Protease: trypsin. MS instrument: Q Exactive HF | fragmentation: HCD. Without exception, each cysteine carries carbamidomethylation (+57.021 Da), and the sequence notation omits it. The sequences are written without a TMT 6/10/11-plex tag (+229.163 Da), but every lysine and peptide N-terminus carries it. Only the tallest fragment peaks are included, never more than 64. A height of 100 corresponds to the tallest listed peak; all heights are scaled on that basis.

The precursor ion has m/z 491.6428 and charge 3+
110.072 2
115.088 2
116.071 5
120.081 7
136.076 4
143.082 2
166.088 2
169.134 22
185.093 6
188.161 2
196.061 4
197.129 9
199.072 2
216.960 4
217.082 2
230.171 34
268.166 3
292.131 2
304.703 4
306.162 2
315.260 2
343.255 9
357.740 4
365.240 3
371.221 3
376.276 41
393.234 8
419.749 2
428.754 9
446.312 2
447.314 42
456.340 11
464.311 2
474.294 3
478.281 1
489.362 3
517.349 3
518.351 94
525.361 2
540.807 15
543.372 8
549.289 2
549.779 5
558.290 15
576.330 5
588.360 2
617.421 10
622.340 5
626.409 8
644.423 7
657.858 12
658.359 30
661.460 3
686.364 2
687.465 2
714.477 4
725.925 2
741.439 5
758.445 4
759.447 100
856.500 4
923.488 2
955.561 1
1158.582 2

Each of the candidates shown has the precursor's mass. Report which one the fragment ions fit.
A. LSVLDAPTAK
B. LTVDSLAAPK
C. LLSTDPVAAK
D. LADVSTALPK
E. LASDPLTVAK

C, LLSTDPVAAK. The counts of b and y ions that match are 3 for A, 3 for B, 13 for C, 2 for D and 3 for E.

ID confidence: secure
Fragment assignments:
- 115.088: internal AA-CO
- 143.082: internal AA
- 169.134: internal PV-CO
- 197.129: internal PV
- 199.072: internal TD-H2O
- 217.082: internal TD
- 230.171: whole tag
- 268.166: internal PVA
- 315.260: a1
- 343.255: b1
- 357.740: y5 2+
- 376.276: y1
- 447.314: y2
- 456.340: b2
- 518.351: y3
- 525.361: b3-H2O
- 543.372: b3
- 617.421: y4
- 626.409: b4-H2O
- 644.423: b4
- 714.477: y5
- 741.439: b5-H2O
- 759.447: b5
- 856.500: b6
- 955.561: b7